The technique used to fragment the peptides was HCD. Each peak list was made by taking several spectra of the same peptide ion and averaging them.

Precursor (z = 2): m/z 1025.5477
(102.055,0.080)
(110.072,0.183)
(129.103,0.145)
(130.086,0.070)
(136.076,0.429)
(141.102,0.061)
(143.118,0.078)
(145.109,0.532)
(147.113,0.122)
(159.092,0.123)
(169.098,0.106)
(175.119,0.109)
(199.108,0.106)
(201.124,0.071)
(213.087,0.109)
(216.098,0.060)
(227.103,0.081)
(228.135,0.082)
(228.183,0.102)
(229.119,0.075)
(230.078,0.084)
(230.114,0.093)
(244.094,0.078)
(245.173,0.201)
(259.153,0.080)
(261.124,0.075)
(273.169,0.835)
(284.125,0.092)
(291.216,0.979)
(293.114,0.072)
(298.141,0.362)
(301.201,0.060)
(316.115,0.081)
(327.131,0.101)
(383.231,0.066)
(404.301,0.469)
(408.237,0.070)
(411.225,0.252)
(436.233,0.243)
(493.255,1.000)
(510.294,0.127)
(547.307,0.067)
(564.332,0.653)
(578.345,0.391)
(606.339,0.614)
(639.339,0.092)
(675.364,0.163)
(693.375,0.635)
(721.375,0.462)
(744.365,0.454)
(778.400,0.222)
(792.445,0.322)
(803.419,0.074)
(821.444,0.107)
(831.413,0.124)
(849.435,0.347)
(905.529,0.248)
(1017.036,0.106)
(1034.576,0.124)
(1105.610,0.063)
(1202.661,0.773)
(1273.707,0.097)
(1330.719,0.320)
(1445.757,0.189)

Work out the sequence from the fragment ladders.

A precursor at m/z 1025.5477 with charge 2+ means a neutral mass of 2049.081 Da.

For the y series, read from the C-terminus and start from water plus a proton (19.018):
y1 291.216: +272.198 = K(+144.10)
y2 404.301: +113.085 = L/I
y ion 564.332: +160.031 = a gap that fits C + G (order open)
y ion 693.375: +129.043 = E
y ion 792.445: +99.070 = V
y ion 905.529: +113.084 = L/I
y ion 1034.576: +129.047 = E
y ion 1105.610: +71.034 = A
y ion 1202.661: +97.051 = P
y ion 1273.707: +71.046 = A
y ion 1330.719: +57.012 = G
Delta (MH+ - last y): 719.37 = a gap that this step does not resolve

Take a proton (1.007) as the start and read the b series from the N-terminus:
b1 273.169: +272.162 = Q with the terminal +144.10
b2 436.233: +163.064 = Y
b3 493.255: +57.022 = G
b4 606.339: +113.084 = L/I

The complement of y 1330.719 lies 114.04 from b 606.339: N

Putting the steps together: [+144.1021]-QYGLNGAPAELVE<160.031>LK[+144.1021]. This is not a full sequence. Each L may be isoleucine.

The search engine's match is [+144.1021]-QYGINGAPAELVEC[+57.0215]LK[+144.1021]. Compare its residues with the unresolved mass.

The gap of 160.031 is C[+57.0215], calculated 160.031.
Whole peptide: calculated 2049.081 Da, measured 2049.081.

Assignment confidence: very high, 99%
Assignments: 493.255: b3, 291.216: y1, 273.169: b1, 1202.661: y9, 564.332: y3, 693.375: y4, 606.339: b4, 145.109: cleaved tag, 404.301: y2, 136.076: Y immonium, 578.345: a4, 298.141: int(PAE), 792.445: y5, 1330.719: y11, 411.225: int(PAEL), 905.529: y6, 436.233: b2, 245.173: a1, 675.364: y4-H2O, 510.294: int(PAELV), 831.413: b7-NH3, 1034.576: y7, 1017.036: parent-NH3^2+, 169.098: int(AP), 1273.707: y10, 639.339: int(PAELVE), 228.135: int(IN), 102.055: E immonium, 229.119: int(VE), 201.124: int(VE-CO), 408.237: a2, 547.307: y3-NH3, 1105.610: y8, 141.102: int(AP-CO)